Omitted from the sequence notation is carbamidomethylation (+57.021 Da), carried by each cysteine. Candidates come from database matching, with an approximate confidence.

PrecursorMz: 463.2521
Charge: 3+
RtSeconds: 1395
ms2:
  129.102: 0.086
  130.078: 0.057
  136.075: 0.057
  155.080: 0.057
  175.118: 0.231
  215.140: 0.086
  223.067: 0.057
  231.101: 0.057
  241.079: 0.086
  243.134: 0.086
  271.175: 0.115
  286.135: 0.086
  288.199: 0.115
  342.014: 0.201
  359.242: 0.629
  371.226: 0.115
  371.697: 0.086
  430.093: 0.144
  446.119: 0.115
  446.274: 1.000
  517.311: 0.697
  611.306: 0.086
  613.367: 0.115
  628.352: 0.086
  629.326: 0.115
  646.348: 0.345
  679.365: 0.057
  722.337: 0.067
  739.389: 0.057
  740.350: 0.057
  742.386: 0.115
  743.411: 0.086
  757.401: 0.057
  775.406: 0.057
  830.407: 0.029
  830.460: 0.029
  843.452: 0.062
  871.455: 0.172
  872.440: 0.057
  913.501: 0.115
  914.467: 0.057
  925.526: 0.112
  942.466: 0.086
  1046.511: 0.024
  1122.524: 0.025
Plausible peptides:
- LKEIEEEASALR: firm
Modified residues: none
Theoretical neutral mass: 1386.7355 Da
Error: -0.7 ppm
Bonds covered: 8 of 11
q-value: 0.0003
Species: Cicer arietinum
Precursor neutral mass: 1386.734 Da
Order not shown by the fragments: L1-E3, I4-E5
Peak annotations:
175.118,y1
288.199,y2
359.242,y3
446.274,y4
517.311,y5
646.348,y6
775.406,y7
371.226,b3
613.367,b5
742.386,b6
371.697,b6^2+
871.455,b7
942.466,b8
271.175,y2-17
628.352,y6-18
629.326,y6-17
215.140,int. EI-28
243.134,int. EI

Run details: Taxon: Cicer arietinum. Proteolysis was carried out with trypsin. The experiment used TripleTOF 6600 as its mass spectrometer.